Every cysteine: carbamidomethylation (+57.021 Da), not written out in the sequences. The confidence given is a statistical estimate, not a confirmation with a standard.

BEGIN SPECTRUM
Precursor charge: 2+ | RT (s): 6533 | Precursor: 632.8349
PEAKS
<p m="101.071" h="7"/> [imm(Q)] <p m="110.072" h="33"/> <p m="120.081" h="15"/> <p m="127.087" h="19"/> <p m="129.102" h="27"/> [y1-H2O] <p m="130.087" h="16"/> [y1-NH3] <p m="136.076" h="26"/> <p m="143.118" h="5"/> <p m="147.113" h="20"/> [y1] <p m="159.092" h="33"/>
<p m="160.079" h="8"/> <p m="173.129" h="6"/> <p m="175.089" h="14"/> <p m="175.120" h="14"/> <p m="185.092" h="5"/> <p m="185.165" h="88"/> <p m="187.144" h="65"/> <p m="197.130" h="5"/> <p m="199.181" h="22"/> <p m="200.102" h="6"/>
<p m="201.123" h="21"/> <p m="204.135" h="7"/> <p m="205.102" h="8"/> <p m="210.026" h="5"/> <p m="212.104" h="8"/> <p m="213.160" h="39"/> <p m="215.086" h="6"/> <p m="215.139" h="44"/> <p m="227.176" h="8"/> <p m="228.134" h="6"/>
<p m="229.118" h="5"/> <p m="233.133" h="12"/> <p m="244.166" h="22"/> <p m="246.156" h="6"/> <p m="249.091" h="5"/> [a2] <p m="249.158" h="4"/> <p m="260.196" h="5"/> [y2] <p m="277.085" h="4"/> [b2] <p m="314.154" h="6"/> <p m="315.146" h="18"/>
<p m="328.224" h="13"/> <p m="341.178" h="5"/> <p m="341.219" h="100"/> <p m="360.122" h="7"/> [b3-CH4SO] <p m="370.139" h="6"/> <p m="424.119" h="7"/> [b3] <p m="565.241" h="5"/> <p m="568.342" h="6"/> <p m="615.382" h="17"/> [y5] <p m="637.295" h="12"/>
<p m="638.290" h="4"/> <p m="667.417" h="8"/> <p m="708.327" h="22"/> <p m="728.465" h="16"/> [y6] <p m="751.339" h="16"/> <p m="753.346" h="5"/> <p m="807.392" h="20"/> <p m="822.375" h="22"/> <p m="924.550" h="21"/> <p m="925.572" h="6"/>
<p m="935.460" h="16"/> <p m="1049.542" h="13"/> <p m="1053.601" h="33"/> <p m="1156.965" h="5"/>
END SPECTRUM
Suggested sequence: M[Oxidation]EM[Oxidation]IILNQIK
Match confidence: very likely, 90%
Modifications: oxidation on M1 and oxidation on M3
Elemental formula: C54H97N13O17S2
Mass error: -1.1 ppm
Matched intensity: 12%
Cleavages seen: 6 of 9
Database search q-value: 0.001
Species: Helicobacter pylori
Order taken from the database: M1-E2, L6-Q8
Apparently also in the isolation window: IVEGSLVNIPPK/2 at m/z 633.38, with b2 213.16, y2 244.17, y3 341.22, y5 568.34, y6 667.42, y9 924.55

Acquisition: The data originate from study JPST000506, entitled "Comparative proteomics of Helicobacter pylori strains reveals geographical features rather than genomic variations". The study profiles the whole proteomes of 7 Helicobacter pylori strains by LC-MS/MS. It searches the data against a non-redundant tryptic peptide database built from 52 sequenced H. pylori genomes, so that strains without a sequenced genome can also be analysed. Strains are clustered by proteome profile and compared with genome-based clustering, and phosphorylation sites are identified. Sample conditions: organism: Helicobacter pylori. The proteins were cleaved with trypsin.